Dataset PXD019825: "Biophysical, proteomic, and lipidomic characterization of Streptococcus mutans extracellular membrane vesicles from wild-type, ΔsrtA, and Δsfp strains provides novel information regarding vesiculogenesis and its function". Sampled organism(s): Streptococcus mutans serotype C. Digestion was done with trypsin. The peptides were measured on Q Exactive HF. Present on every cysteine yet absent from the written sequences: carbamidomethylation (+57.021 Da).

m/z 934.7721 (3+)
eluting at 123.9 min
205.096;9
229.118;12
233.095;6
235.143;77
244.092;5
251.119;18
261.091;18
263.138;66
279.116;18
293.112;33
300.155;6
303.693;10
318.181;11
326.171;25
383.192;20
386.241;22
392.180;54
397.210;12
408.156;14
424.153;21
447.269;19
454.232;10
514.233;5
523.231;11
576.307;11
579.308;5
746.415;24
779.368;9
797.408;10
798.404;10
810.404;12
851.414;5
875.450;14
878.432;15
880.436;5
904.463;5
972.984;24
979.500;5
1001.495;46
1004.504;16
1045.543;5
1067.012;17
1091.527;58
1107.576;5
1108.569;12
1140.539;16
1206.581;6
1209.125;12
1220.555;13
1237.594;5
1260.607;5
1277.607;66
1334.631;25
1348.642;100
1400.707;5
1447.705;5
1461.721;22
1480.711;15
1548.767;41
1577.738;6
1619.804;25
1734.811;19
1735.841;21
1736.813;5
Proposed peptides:
* VYEMFMGPLDASIAWSEEGLEGSRK	99%
Modified residues: none
Calculated monoisotopic mass: 2801.3041 Da
Mass error: -3.4 ppm
Intensity explained: 76%
Protein match: Leucine--tRNA ligase (leuS, Q8DS85)
Residues: 635-659
Species: Streptococcus mutans
Precursor neutral mass: 2801.294 Da
Order not shown by the fragments: V1-Y2, P8-L9, G19-L20, G22-K25
Ions assigned: y4 (447.269), y5 (576.307), y7 (746.415), y8 (875.450), y9 (1004.504), y10 (1091.527), y11 (1277.607), y12 (1348.642), y13 (1461.721), y14 (1548.767), y15 (1619.804), y15²⁺ (810.404), y16 (1734.811), y18²⁺ (972.984), y19²⁺ (1001.495), y20²⁺ (1067.012), y21²⁺ (1140.539), b2 (263.138), b3 (392.180), a2 (235.143), internal LD (229.118), internal EM-CO (233.095), internal MF-CO (251.119), internal EM (261.091), internal MF (279.116), internal YE (293.112), internal LDA (300.155), internal PLD (326.171), internal GPLD (383.192), internal PLDA (397.210), internal EMF (408.156), internal YEM (424.153)